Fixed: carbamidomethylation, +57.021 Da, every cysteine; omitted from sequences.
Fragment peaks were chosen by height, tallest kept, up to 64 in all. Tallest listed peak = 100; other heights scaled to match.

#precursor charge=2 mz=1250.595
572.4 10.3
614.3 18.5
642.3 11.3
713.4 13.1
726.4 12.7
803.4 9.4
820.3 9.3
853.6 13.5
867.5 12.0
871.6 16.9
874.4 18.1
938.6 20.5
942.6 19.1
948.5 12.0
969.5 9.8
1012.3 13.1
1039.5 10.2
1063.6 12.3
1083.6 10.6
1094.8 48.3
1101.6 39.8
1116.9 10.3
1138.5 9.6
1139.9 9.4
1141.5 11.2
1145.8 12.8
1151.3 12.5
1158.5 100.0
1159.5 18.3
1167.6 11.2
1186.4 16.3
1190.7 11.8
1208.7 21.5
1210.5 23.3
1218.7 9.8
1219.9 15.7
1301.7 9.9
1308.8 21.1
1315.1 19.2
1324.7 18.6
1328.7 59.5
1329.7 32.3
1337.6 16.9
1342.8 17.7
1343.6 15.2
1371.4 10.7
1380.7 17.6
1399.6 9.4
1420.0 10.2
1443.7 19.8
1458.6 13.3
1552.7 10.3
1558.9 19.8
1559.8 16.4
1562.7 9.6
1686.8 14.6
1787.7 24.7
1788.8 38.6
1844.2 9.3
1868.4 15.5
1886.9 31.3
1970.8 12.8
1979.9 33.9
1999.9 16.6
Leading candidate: AGDWAIVTGATEGIGYAM(ox)TMELAR, 60%; alternatively AGDWAIVTGATEGIGYAMTM(ox)ELAR, 35%
These differ only in where the modification sits.
From protein: Short-chain dehydrogenase (TCDM_14510, V5B6S6) | Position in protein: 44-67
Ion assignments (first sequence): 614.3: b6, 713.4: b7, 853.6: b9-H2O, 867.5: y7, 871.6: b9, 938.6: y8, 942.6: b10, 1083.6: y9-H2O, 1101.6: y9, 1141.5: y10-NH3, 1158.5: y10, 1159.5: y10 13C, 1324.7: b14-H2O, 1328.7: y12, 1329.7: y12 13C, 1342.8: b14, 1343.6: b14 13C, 1399.6: b15, 1558.9: y14, 1559.8: y14 13C, 1562.7: b16, 1686.8: y16, 1787.7: y17, 1886.9: y18, 1999.9: y19

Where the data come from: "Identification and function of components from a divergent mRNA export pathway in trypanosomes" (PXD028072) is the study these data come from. The sample is from Trypanosoma cruzi Dm28c. Conditions of this sample: strain: Dm28c; genotype: wild type. The protein sample was treated with trypsin for digestion. Acquisition instrument: LTQ Orbitrap XL ETD. Expect fragment mass errors of up to 0.5 m/z.